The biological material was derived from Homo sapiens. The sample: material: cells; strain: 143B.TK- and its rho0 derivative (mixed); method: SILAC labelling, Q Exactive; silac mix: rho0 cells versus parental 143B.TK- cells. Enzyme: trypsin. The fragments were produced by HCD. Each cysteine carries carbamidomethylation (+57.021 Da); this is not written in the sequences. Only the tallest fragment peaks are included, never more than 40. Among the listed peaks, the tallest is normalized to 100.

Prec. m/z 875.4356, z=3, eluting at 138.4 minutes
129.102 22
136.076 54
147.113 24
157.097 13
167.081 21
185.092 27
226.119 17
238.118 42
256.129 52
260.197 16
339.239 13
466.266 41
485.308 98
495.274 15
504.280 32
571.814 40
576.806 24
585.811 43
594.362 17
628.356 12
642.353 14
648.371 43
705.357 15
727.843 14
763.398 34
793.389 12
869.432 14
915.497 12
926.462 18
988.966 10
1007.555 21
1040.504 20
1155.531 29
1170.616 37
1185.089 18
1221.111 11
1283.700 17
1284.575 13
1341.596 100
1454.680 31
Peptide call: PSAPIKPTNTYIGEDNYDYPQIK 99%
Chemical formula: C119H178N28O39 | Protein match: DDB1- and CUL4-associated factor 5 (DCAF5, Q96JK2) | Protein positions: 599-621 | Neutral mass: 2623.285 Da
Peak identities:
147.113  y1
260.197  y2
485.308  y4
648.371  y5
763.398  y6
926.462  y7
1040.504  y8
1155.531  y9
1284.575  y10
1341.596  y11
1454.680  y12
727.843  y12++
1185.089  y20++
185.092  b2
256.129  b3
466.266  b5
594.362  b6
1007.555  b10
504.280  b10++
1170.616  b11
585.811  b11++
1283.700  b12
642.353  b12++
988.966  b18++
129.102  y1-H2O
167.081  b2-H2O
238.118  b3-H2O
495.274  b10-H2O++
576.806  b11-H2O++
157.097  a2
869.432  p-H2O+++
226.119  int(PQ)
339.239  int(PIK)
136.076  Imm-Y